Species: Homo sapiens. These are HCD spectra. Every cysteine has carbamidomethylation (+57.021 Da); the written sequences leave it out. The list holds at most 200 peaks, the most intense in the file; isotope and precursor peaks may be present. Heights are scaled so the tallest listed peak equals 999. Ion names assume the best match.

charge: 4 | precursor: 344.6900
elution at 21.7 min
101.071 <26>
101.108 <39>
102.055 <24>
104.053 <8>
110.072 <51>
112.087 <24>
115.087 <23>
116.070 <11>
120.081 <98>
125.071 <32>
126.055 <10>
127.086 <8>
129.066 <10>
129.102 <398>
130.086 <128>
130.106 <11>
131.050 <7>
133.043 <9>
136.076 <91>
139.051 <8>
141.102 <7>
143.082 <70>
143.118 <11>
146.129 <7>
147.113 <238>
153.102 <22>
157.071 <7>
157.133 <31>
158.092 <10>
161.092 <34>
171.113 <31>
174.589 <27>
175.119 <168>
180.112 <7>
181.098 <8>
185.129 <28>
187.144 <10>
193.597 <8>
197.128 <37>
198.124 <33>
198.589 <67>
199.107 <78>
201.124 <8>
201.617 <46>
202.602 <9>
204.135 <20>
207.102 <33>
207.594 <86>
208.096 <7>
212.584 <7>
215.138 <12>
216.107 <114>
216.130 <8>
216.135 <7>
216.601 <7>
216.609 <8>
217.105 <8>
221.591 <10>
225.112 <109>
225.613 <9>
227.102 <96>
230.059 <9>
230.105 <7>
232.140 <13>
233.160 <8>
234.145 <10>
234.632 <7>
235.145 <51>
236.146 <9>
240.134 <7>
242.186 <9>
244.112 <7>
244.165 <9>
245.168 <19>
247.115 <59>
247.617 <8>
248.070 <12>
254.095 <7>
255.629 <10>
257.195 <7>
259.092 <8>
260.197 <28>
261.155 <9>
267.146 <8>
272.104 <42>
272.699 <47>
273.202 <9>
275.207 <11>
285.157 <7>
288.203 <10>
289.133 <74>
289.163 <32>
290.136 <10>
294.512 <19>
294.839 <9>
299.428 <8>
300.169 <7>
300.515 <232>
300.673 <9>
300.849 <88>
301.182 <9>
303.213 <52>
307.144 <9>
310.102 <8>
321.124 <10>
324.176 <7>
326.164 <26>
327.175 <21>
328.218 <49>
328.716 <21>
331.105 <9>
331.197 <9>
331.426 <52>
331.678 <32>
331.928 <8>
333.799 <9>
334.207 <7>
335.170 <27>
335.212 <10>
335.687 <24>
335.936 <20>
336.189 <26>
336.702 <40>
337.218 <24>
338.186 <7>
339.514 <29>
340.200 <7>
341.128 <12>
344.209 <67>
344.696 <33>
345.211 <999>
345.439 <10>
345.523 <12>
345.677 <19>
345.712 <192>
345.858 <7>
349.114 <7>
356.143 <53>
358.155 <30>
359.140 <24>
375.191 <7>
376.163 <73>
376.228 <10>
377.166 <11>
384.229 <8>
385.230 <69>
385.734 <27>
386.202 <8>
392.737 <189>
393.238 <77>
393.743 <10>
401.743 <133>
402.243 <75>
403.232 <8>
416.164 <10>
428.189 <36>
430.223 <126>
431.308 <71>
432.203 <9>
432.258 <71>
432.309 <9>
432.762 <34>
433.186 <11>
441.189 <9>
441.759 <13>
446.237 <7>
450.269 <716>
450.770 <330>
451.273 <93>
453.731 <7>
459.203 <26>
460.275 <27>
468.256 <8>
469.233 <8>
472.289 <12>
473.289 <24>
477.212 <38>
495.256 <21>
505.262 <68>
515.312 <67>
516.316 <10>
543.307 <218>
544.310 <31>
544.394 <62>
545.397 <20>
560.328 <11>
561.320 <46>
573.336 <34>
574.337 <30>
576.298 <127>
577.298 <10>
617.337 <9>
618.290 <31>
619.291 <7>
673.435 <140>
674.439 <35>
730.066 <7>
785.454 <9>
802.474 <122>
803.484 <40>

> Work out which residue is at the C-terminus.
The residue is arginine (R).

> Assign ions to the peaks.
175.119 -> y1 | 303.213 -> y2 | 431.308 -> y3 | 544.394 -> y4 | 272.699 -> y4^2 | 673.435 -> y5 | 337.218 -> y5^2 | 802.474 -> y6 | 401.743 -> y6^2 | 450.269 -> y7^2 | 300.515 -> y7^3 | 289.133 -> b2 | 376.163 -> b3 | 477.212 -> b4 | 158.092 -> y1-17 | 328.218 -> y5-18^2 | 785.454 -> y6-17 | 392.737 -> y6-18^2 | 441.759 -> y7-17^2 | 272.104 -> b2-17 | 358.155 -> b3-18 | 359.140 -> b3-17 | 459.203 -> b4-18 | 230.105 -> b4-18^2 | 101.108 -> a1 | 331.105 -> CST-18 internal | 349.114 -> CST internal | 356.143 -> PEE internal | 102.055 -> immonium E | 112.087 -> immonium R-17 | 133.043 -> immonium C(cam) | 273.202 -> y4^2 iso1 | 290.136 -> b2 iso1 | 300.849 -> y7^3 iso1 | 301.182 -> y7^3 iso2 | 377.166 -> b3 iso1 | 393.238 -> y6-18^2 iso1 | 393.743 -> y6-18^2 iso2 | 402.243 -> y6^2 iso1 | 432.309 -> y3 iso1 | 450.770 -> y7^2 iso1 | 451.273 -> y7^2 iso2 | 545.397 -> y4 iso1 | 674.439 -> y5 iso1 | 803.484 -> y6 iso1

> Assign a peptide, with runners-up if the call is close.
KCSTPEEIKKR (firm, 99%)